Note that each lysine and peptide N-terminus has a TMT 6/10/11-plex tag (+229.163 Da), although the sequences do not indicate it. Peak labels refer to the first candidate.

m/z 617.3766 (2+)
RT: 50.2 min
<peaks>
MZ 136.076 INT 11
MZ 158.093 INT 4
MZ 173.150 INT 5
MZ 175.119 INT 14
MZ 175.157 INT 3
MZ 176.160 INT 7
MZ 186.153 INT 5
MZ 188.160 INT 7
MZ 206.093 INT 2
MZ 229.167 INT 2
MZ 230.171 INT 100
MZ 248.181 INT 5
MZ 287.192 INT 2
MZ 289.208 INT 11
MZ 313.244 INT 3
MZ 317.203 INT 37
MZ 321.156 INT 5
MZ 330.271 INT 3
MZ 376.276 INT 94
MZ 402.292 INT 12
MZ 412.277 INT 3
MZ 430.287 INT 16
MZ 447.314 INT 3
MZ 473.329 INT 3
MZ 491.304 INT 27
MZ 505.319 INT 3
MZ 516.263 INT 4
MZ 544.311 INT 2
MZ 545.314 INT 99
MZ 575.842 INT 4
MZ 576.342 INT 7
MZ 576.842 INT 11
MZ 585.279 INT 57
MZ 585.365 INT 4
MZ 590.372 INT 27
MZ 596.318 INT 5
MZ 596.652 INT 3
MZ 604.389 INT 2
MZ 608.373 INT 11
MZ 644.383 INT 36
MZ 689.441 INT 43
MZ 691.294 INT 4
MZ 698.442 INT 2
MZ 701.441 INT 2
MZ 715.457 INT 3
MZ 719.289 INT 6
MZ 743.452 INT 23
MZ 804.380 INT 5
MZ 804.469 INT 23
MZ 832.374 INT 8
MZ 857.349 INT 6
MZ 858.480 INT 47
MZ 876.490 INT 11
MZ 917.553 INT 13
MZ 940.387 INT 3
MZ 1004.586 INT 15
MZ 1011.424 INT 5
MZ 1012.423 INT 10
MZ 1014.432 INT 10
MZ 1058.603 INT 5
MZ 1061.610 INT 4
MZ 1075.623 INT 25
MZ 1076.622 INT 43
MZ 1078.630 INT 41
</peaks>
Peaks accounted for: {"tag ion": 230.171, "a1": 289.208, "b1": 317.203, "y1": 376.276, "a2": 402.292, "b2-H2O": 412.277, "b2": 430.287, "y2": 491.304, "b3": 545.314, "y3": 590.372, "parent-H2O++": 608.373, "b4": 644.383, "y4": 689.441, "a5": 715.457, "b5": 743.452, "y5": 804.469, "b6": 858.480, "y6": 917.553}
Call: SIDVVDK
Assignment confidence: near certain, 99%
Mods: only the fixed ones; Chemical formula: C49[13C]8H98N10[15N]2O17; Error: +0.4 ppm; Explained intensity: 61%; Backbone bonds with an ion: 6 of 6; Organism: Drosophila melanogaster; Observed mass: 1232.739 Da; Residues whose order the peaks leave open: none

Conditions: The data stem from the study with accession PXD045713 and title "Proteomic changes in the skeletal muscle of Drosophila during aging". Sample: Drosophila melanogaster. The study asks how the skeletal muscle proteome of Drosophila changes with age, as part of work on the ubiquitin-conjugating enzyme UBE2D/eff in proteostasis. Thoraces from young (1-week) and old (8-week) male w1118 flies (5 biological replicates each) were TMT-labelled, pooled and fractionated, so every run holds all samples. Sample details: run type: fraction series; strain: w1118; material: thorax (skeletal muscle), male; mixed conditions: age 1 week and 8 weeks; fraction: 13. Proteins were digested with trypsin. Instrument and fragmentation method: Orbitrap Fusion, HCD.